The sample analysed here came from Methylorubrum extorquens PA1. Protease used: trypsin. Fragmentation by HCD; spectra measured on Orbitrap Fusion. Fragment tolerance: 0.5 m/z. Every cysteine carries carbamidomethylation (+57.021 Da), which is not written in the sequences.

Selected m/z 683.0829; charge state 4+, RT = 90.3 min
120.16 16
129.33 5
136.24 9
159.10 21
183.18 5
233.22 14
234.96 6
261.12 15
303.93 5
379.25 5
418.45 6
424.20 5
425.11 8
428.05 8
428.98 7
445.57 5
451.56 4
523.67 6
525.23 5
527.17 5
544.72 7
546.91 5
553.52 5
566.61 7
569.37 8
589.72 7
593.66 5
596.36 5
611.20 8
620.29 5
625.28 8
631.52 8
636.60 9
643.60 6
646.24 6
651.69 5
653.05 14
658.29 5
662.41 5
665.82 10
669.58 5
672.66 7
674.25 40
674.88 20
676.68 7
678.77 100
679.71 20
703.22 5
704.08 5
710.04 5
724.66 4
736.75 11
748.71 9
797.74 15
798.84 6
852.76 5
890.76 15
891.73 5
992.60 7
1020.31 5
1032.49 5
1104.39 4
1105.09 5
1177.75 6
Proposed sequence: LFYVPSNEWGMDLWNEPVNYKK - weak, 50%; alternatively LFYVPSNEWGMDIWNEPVNYKK - weak, 50%
Leucine and isoleucine cannot be told apart here.
Identified fragments under the best match:
120.16 16 imm. F
129.33 5 ?
136.24 9 imm. Y
159.10 21 imm. W
183.18 5 ?
233.22 14 a(2)
234.96 6 ?
261.12 15 b(2)
303.93 5 ?
379.25 5 ?
418.45 6 ?
424.20 5 b(3)
425.11 8 ?
428.05 8 ?
428.98 7 ?
445.57 5 ?
451.56 4 ?
523.67 6 ?
525.23 5 ?
527.17 5 ?
544.72 7 ?
546.91 5 ?
553.52 5 ?
566.61 7 ?
569.37 8 ?
589.72 7 ?
593.66 5 ?
596.36 5 ?
611.20 8 ?
620.29 5 b(5)
625.28 8 ?
631.52 8 ?
636.60 9 ?
643.60 6 ?
646.24 6 ?
651.69 5 ?
653.05 14 ?
658.29 5 ?
662.41 5 ?
665.82 10 ?
669.58 5 ?
672.66 7 ?
674.25 40 ?
674.88 20 ?
676.68 7 ?
678.77 100 precursor-H2O++++
679.71 20 ?
703.22 5 ?
704.08 5 ?
710.04 5 ?
724.66 4 ?
736.75 11 y(18)+++
748.71 9 y(6)
797.74 15 y(13)++
798.84 6 ?
852.76 5 ?
890.76 15 y(14)++
891.73 5 ?
992.60 7 ?
1020.31 5 ?
1032.49 5 ?
1104.39 4 ?
1105.09 5 ?
1177.75 6 y(9)